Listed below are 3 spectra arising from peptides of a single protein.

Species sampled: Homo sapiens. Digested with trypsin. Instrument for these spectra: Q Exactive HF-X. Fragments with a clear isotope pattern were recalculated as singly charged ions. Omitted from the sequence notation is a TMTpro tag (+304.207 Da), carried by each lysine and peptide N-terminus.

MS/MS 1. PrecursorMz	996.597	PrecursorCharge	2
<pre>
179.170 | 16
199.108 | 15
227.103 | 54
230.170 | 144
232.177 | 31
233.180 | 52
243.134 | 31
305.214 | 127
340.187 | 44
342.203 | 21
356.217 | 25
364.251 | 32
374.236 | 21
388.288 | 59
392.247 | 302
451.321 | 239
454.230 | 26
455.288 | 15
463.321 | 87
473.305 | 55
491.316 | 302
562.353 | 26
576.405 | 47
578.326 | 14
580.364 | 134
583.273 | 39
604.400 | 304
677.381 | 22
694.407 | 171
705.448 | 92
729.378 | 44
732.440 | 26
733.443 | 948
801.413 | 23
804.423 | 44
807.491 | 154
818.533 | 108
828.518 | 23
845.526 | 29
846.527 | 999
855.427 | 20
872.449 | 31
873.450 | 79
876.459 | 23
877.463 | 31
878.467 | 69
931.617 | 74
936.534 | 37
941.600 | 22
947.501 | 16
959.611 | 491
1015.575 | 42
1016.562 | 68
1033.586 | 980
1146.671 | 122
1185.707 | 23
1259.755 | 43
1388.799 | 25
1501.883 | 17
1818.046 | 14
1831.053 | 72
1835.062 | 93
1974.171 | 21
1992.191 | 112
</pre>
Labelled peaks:
199.108 → PE-CO internal
227.103 → PE internal
243.134 → LE internal
305.214 → whole tag
340.187 → IPE internal
342.203 → VLE internal
356.217 → LEL internal
364.251 → a1
392.247 → b1
451.321 → y1
454.230 → PELN internal
455.288 → VLEL internal
463.321 → a2
473.305 → b2-H2O
491.316 → b2
562.353 → y2-H2O
576.405 → a3
580.364 → y2
583.273 → PELNE internal
604.400 → b3
677.381 → y3-NH3
694.407 → y3
705.448 → a4
733.443 → b4
807.491 → y4
818.533 → a5
828.518 → b5-H2O
846.527 → b5
931.617 → a6
936.534 → y5
941.600 → b6-H2O
959.611 → b6
1015.575 → y6-H2O
1016.562 → y6-NH3
1033.586 → y6
1146.671 → y7
1185.707 → b8
1259.755 → y8
1388.799 → y9
1501.883 → y10
1992.191 → precursor
Plausible peptides:
- SVLELIPELNEK	99%

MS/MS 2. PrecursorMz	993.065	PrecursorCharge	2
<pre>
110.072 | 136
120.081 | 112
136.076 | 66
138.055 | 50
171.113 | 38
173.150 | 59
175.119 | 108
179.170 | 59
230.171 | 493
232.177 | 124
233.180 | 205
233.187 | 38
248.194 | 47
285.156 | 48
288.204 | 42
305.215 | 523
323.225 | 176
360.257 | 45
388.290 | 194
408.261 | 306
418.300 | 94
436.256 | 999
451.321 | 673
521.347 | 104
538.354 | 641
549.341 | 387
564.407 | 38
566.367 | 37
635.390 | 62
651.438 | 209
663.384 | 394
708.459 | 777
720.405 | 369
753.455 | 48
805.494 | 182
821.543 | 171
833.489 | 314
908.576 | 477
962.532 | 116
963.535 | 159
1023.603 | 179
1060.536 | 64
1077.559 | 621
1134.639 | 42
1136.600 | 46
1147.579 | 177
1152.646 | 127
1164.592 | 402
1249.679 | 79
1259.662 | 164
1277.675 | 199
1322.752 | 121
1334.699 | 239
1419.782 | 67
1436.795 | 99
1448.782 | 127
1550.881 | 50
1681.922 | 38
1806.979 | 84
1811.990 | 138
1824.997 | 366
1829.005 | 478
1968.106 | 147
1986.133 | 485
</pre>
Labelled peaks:
171.113 → GL internal
285.156 → LNG internal
305.215 → whole tag
408.261 → a1
436.256 → b1
451.321 → y1
521.347 → a2
538.354 → y2
549.341 → b2
635.390 → a3
651.438 → y3
663.384 → b3
708.459 → y4
720.405 → b4
805.494 → a5
821.543 → y5
833.489 → b5
908.576 → y6
962.532 → b6
1023.603 → y7
1060.536 → b7-NH3
1077.559 → b7
1134.639 → y8-H2O
1136.600 → a8
1152.646 → y8
1164.592 → b8
1249.679 → a9
1259.662 → b9-H2O
1277.675 → b9
1322.752 → y10
1334.699 → b10
1436.795 → y11
Plausible peptides:
- MLNGLEDSIGLSK	99%

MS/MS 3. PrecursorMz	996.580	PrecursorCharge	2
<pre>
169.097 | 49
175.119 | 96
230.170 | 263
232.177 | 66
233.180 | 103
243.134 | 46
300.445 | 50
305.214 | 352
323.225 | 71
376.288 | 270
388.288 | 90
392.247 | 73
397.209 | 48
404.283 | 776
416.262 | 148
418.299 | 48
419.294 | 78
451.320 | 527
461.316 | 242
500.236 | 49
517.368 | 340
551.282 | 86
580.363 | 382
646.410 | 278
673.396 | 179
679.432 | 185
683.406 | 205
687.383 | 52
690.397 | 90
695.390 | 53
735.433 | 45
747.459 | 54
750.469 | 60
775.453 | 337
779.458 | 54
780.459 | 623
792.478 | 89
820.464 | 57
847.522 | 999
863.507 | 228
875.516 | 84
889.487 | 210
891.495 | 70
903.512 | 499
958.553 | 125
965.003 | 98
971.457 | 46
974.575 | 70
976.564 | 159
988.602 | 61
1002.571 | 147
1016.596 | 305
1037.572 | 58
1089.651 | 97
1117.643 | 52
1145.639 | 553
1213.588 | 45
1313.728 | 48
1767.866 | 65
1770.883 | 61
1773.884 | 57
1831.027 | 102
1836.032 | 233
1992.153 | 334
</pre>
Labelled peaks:
169.097 → PA internal
243.134 → IE internal
305.214 → whole tag
376.288 → a1
397.209 → EPAV internal
404.283 → b1
451.320 → y1
500.236 → IEEQ internal
517.368 → b2
580.363 → y2
646.410 → b3
679.432 → y3
747.459 → a4
750.469 → y4
775.453 → b4
847.522 → y5
875.516 → a5
903.512 → b5
958.553 → y6-H2O
976.564 → y6
988.602 → a6
1016.596 → b6
1089.651 → y7
1117.643 → a7
1145.639 → b7
1313.728 → b9
1992.153 → precursor
Plausible peptides:
- VIEEQLEPAVEK	99%

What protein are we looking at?
Leucine-rich PPR motif-containing protein, mitochondrial (LRPPRC, P42704).

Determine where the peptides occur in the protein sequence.
MLNGLEDSIGLSK (1164-1176), VIEEQLEPAVEK (1225-1236), SVLELIPELNEK (1306-1317).

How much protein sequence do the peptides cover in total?
The peptides cover 37 of the 1394 residues, i.e. 3%.